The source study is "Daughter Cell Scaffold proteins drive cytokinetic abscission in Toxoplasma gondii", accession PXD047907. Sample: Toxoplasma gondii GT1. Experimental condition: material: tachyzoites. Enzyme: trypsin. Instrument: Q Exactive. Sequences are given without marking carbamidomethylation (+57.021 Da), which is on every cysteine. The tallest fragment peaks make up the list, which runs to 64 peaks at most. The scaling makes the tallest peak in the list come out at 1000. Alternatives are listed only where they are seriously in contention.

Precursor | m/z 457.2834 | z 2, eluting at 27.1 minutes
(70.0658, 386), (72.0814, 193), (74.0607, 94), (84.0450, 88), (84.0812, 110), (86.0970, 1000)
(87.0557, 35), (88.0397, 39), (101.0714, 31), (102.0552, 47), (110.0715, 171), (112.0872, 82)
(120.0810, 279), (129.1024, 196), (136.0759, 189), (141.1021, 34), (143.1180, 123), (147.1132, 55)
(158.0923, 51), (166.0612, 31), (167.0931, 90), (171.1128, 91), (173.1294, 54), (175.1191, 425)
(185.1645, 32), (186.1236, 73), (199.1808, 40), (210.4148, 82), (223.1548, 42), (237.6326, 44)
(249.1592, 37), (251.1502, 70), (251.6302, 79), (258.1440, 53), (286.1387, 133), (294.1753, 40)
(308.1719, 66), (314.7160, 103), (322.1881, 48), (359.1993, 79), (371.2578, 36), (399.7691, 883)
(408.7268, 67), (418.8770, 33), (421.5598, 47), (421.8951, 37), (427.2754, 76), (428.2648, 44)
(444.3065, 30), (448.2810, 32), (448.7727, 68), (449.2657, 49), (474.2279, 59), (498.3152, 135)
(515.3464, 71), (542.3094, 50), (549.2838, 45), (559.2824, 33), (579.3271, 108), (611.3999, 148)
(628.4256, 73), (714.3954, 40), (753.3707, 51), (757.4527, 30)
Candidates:
#1 DGILALRR (firm)
Mods: none
Molecular formula: C39H72N14O11
Calculated monoisotopic mass: 912.5505 Da
Error: +1.9 ppm
Share of listed intensity explained: 51%
Cleavages seen: 6 of 7
Organism: Toxoplasma gondii
Neutral mass: 912.552 Da
Residues the ladder does not order: L6-R7
Annotated peaks:
(70.0658, 386) = ?, (72.0814, 193) = ?, (74.0607, 94) = ?, (84.0450, 88) = ?, (84.0812, 110) = ?, (86.0970, 1000) = Imm-L/I
(87.0557, 35) = ?, (88.0397, 39) = a1, (101.0714, 31) = ?, (102.0552, 47) = ?, (110.0715, 171) = ?, (112.0872, 82) = Imm-R-NH3
(120.0810, 279) = ?, (129.1024, 196) = ?, (136.0759, 189) = ?, (141.1021, 34) = ?, (143.1180, 123) = internal-GI-CO, (147.1132, 55) = ?
(158.0923, 51) = y1-NH3, (166.0612, 31) = ?, (167.0931, 90) = ?, (171.1128, 91) = internal-GI, (173.1294, 54) = ?, (175.1191, 425) = y1
(185.1645, 32) = ?, (186.1236, 73) = ?, (199.1808, 40) = ?, (210.4148, 82) = ?, (223.1548, 42) = ?, (237.6326, 44) = ?
(249.1592, 37) = ?, (251.1502, 70) = ?, (251.6302, 79) = ?, (258.1440, 53) = a3, (286.1387, 133) = b3, (294.1753, 40) = ?
(308.1719, 66) = ?, (314.7160, 103) = y5++, (322.1881, 48) = ?, (359.1993, 79) = ?, (371.2578, 36) = y6++, (399.7691, 883) = y7++
(408.7268, 67) = ?, (418.8770, 33) = ?, (421.5598, 47) = ?, (421.8951, 37) = ?, (427.2754, 76) = y3-NH3, (428.2648, 44) = ?
(444.3065, 30) = y3, (448.2810, 32) = prec-H2O++, (448.7727, 68) = prec-NH3++, (449.2657, 49) = ?, (474.2279, 59) = ?, (498.3152, 135) = y4-NH3
(515.3464, 71) = y4, (542.3094, 50) = ?, (549.2838, 45) = ?, (559.2824, 33) = ?, (579.3271, 108) = ?, (611.3999, 148) = y5-NH3
(628.4256, 73) = y5, (714.3954, 40) = ?, (753.3707, 51) = ?, (757.4527, 30) = ?